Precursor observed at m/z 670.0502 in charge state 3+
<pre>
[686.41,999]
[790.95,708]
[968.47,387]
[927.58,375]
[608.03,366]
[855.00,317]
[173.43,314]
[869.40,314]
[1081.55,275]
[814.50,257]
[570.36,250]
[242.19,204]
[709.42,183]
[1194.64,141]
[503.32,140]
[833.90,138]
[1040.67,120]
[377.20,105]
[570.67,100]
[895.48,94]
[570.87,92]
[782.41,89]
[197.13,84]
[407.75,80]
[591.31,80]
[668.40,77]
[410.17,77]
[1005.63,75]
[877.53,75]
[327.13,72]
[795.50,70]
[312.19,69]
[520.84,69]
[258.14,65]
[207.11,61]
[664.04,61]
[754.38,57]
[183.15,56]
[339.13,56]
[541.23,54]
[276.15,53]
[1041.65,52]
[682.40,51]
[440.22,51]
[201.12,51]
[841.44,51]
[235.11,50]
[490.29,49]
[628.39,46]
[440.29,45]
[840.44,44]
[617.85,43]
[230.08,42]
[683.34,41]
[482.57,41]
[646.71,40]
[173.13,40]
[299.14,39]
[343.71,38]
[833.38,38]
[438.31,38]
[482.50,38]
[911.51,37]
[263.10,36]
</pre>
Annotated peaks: y_2+ (276.15), y_3+ (377.20), y_4+ (490.29), y_6+ (686.41), y_6++ (343.71), y_7+ (814.50), y_7++ (407.75), y_8+ (927.58), y_9+ (1040.67), y_9++ (520.84), y_12++ (709.42), y_13++ (790.95), y_14++ (855.00), y_15+++ (608.03), b_5+ (591.31), b_7+ (869.40), b_8+ (968.47), b_9+ (1081.55), b_10+ (1194.64), y_2-H2O+ (258.14), y_6-H2O+ (668.40), precursor-H2O+++ (664.04), internal PV (197.13), internal IK (242.19), internal YY-CO (299.14), internal YY (327.13), internal LKPV (438.31), internal YYDV (541.23)
Putative peptide: ADIKYYDVILKPVITEK (secure, 99%)
Modifications: none
Molecular formula: C95H154N20O27
Calculated monoisotopic mass: 2007.1292 Da
Mass error: -0.2 ppm
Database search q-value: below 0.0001
Order taken from the database: A1-D2, Y6-D7, P12-V13, E16-K17

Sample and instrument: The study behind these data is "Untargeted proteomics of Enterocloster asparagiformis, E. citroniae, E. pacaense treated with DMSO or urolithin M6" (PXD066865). Recorded for this sample: material: cell lysate; treatment: vehicle (DMSO); time: 4 h. Enzyme: trypsin. Acquisition instrument: Orbitrap Fusion.